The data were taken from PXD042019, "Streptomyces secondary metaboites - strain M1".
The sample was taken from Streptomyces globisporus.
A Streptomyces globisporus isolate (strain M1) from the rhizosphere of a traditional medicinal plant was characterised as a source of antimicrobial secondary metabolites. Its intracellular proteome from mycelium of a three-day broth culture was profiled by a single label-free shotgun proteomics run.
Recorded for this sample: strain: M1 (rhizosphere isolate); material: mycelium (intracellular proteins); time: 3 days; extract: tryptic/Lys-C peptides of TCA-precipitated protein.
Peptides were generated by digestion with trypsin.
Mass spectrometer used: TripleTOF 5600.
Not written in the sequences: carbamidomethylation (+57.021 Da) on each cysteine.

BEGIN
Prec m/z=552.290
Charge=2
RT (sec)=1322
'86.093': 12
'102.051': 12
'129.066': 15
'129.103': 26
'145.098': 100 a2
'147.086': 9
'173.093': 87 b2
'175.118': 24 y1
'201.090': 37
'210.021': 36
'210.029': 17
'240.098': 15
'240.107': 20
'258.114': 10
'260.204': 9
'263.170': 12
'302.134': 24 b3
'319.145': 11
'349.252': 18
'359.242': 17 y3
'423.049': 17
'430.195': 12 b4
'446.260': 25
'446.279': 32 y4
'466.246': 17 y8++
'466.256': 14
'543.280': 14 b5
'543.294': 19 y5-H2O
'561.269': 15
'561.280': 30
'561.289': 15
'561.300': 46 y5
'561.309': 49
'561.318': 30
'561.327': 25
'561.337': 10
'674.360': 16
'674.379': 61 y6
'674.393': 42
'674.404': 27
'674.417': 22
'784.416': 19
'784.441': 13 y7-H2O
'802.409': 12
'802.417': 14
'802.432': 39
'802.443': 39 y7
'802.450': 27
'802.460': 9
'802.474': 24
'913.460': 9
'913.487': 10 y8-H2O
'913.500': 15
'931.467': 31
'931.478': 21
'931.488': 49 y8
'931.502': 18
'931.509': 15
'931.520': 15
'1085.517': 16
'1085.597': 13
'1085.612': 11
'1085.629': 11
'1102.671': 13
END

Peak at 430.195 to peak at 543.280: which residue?
That is a gap of 113.085, so it matches leucine or isoleucine (L/I) (residue mass 113.084).

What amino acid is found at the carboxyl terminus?
It is arginine (R).

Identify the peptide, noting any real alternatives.
* TAEQLDSALR 0.99